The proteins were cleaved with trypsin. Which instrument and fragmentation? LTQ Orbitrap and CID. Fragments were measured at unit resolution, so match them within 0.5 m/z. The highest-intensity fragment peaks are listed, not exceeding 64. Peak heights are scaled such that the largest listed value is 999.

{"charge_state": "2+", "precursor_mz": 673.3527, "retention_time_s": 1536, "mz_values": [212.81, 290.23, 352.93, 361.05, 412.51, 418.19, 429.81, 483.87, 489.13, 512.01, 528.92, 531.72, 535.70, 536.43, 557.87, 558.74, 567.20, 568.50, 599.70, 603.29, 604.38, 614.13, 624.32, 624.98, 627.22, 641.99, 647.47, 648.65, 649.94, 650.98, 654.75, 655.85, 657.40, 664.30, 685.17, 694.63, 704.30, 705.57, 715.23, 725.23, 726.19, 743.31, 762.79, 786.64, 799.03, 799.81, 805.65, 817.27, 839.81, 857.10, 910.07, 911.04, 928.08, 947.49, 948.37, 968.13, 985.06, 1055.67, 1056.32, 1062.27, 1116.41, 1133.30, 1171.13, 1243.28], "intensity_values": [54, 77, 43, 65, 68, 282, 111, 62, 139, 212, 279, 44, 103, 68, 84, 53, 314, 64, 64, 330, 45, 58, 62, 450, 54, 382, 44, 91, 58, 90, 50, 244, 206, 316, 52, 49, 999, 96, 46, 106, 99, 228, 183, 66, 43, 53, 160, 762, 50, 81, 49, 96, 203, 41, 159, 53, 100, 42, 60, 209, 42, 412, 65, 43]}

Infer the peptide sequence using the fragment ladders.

The precursor m/z of 673.3527 at charge 2+ translates to a neutral mass of 1344.691 Da.

We read the y series from the C-terminus, starting from water plus a proton (19.018):
y2 290.23: +271.21 = a mass that would fit D + R
y3 361.05: +70.82 = A
y4 418.19: +57.14 = G
y5 489.13: +70.94 = A
y6 603.29: +114.16 = N
y7 704.30: +101.01 = T
y8 817.27: +112.97 = L/I
y9 948.37: +131.10 = M
y10 1062.27: +113.90 = N
y11 1133.30: +71.03 = A
MH+ exceeds the last y ion by 212.40, corresponding to a mass that would fit D + P, or L/I + V

b series, N-terminal residue first, counted from a proton (1.007):
b(n) 528.92: +527.91 = an unread stretch
b(n) 641.99: +113.07 = L/I
b(n) 743.31: +101.32 = T
b(n) 857.10: +113.79 = N
b(n) 1056.32: +199.22 = a mass that would fit A + K/Q
Spacing between the final b ion and MH+ minus water: 271.37 = a mass that would fit D + R

That gives <gap 212.40>ANMLTNAGA<gap 271.21>; these steps do not settle the rest. L is written for L/I.

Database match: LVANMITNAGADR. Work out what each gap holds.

The gap of 212.40 is LV, calculated 212.152.
The gap of 271.21 is DR, calculated 271.128.
Its calculated mass is 1344.682 Da, and the precursor gives 1344.691.

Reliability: very strong, 99%
Fragment assignments: y2 290.23, y3 361.05, y4 418.19, y5 489.13, b5-NH3 512.01, b5 528.92, y10^2+ 531.72, y11^2+ 567.20, y6 603.29, y6 M+1 604.38, b6-H2O 624.32, b6 641.99, parent-H2O^2+ 664.30, y7 704.30, a7 715.23, b7-H2O 725.23, b7 743.31, y8 817.27, b8 857.10, y9 948.37, b11 1056.32, y10 1062.27, y11-NH3 1116.41, y11 1133.30